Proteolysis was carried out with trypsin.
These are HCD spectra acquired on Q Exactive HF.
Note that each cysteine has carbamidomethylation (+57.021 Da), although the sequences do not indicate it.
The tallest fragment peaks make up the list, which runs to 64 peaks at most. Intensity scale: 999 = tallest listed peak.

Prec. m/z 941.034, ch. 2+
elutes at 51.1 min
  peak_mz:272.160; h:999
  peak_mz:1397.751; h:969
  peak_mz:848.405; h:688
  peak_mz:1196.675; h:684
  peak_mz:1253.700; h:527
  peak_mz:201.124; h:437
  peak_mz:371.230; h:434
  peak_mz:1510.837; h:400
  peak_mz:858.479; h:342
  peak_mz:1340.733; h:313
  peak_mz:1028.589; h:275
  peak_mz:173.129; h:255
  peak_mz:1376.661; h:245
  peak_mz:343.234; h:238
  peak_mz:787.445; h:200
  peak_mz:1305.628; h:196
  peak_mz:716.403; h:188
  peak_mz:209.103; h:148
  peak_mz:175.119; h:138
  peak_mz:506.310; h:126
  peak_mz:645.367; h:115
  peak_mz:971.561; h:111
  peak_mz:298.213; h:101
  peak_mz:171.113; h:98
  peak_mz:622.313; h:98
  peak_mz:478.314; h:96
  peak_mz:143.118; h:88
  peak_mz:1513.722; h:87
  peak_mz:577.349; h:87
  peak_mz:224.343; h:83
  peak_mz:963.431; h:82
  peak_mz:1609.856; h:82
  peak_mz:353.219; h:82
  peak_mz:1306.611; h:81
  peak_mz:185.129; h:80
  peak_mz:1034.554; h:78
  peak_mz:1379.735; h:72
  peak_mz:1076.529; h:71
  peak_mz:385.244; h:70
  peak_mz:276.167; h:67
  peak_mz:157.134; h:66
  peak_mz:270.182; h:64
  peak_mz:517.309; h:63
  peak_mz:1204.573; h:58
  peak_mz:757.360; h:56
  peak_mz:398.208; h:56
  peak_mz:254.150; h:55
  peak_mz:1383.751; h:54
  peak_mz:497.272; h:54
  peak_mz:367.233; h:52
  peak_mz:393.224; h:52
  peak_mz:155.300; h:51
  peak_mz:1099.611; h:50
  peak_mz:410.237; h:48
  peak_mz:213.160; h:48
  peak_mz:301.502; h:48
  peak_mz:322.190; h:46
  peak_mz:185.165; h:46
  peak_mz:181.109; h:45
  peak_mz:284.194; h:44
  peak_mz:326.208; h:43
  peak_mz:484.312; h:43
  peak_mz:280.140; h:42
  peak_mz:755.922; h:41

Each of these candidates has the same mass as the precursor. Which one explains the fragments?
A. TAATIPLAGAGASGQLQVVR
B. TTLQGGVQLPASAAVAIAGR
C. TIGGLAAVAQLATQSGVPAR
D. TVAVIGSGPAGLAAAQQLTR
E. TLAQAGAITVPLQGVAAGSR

TVAVIGSGPAGLAAAQQLTR, labeled D. Per candidate, the matched b and y ions number 1 for A, 1 for B, 2 for C, 20 for D and 2 for E.

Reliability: 99%
Peak annotations: 175.119 (y1); 276.167 (y2); 517.309 (y4); 645.367 (y5); 716.403 (y6); 787.445 (y7); 858.479 (y8); 971.561 (y9); 1028.589 (y10); 1099.611 (y11); 1196.675 (y12); 1253.700 (y13); 1340.733 (y14); 1397.751 (y15); 1510.837 (y16); 755.922 (y16²⁺); 201.124 (b2); 272.160 (b3); 371.230 (b4); 484.312 (b5); 1379.735 (y15-H2O); 254.150 (b3-H2O); 353.219 (b4-H2O); 173.129 (a2); 343.234 (a4); 143.118 (int. VA-CO); 157.134 (int. LA-CO); 171.113 (int. VA); 185.129 (int. LA); 185.165 (int. VI-CO); 213.160 (int. VI); 270.182 (int. VAV); 410.237 (int. PAGLA)